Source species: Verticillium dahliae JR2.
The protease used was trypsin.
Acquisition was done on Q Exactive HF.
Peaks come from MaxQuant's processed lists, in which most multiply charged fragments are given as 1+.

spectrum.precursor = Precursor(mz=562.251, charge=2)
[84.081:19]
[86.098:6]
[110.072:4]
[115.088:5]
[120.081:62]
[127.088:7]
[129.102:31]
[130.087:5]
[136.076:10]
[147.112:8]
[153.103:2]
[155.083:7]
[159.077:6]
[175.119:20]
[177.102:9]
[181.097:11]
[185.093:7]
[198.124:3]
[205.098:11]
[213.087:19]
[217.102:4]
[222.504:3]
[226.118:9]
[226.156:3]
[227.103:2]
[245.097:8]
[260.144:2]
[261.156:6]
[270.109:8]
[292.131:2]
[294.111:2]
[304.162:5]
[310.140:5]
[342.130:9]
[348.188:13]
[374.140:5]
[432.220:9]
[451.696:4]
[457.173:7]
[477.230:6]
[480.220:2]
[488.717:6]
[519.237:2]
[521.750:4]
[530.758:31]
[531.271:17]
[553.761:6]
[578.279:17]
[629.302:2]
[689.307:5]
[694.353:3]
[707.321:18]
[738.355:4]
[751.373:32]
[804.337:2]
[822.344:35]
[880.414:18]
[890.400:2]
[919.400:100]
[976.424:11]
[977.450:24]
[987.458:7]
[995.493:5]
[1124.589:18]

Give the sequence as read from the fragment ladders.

In neutral form, the 2+ precursor at m/z 562.251 has a mass of 1122.487 Da.

We read the y series from the C-terminus, starting from water plus a proton (19.018):
y1 147.112: +128.094 = K
y2 261.156: +114.044 = N
y3 348.188: +87.032 = S
y4 477.230: +129.042 = E
y5 578.279: +101.049 = T
y6 707.321: +129.042 = E
y7 822.344: +115.023 = D
y8 919.400: +97.056 = P
y9 976.424: +57.024 = G
From the end of the y ladder to the whole peptide (MH+): 147.07 = F

Spectrum assigned to FGPDETESNK (calc. 1122.483 Da).

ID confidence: 99%
Fragment ions: 84.081 = imm(K-NH3); 120.081 = imm(F); 127.088 = int GP-CO; 129.102 = y1-H2O; 130.087 = y1-NH3; 147.112 = y1; 155.083 = int GP; 177.102 = a2; 185.093 = int PD-CO; 205.098 = b2; 213.087 = int PD; 261.156 = y2; 270.109 = int GPD; 342.130 = int PDE; 348.188 = y3; 451.696 = y8-NH3 2+; 477.230 = y4; 488.717 = y9 2+; 578.279 = y5; 689.307 = y6-H2O; 707.321 = y6; 804.337 = y7-H2O; 822.344 = y7; 919.400 = y8; 976.424 = y9